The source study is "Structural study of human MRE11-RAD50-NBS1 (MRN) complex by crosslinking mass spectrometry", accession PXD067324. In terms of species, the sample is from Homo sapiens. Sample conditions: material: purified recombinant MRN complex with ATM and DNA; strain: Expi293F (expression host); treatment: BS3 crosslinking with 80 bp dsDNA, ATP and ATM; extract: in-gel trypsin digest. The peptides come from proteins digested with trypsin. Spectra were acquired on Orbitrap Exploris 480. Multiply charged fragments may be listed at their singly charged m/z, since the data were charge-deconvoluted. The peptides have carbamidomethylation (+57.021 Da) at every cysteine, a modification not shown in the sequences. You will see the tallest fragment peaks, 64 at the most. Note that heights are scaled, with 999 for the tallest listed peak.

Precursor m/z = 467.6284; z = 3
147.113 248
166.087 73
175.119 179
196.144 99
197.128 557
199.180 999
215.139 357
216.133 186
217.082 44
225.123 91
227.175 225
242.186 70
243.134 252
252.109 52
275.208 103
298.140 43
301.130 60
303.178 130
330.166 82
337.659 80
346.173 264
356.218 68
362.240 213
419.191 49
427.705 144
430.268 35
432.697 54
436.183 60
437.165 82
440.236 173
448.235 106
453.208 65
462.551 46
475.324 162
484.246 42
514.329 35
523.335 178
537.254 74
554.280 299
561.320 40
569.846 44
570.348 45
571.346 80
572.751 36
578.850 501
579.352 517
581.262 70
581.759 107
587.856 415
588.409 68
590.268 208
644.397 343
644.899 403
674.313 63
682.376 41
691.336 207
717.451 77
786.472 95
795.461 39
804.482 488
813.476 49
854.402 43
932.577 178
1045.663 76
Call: IIELKSEILSKK, probability 99%
Mass error: -1.2 ppm
Matched intensity: 64%
Cleavages seen: 11 of 11
Taxon: Homo sapiens
Neutral mass: 1399.863 Da
Peak labels:
mz,ion
147.11,y1
199.18,a2
215.14,internal IE-CO
216.13,internal KS
217.08,internal SE
225.12,internal IE-H2O
227.18,b2
242.19,internal LK
243.13,internal IE
275.21,y2
330.17,internal SEI
356.22,b3
362.24,y3
475.32,y4
514.33,y9-H2O²⁺
523.34,y9²⁺
578.85,y10-H2O²⁺
579.35,y10-H2O²⁺+i
587.86,y10²⁺
588.41,y5
644.40,y11²⁺
644.90,y11²⁺+i
717.45,y6
786.47,y7-H2O
795.46,b7-H2O
804.48,y7
813.48,b7
932.58,y8
1045.66,y9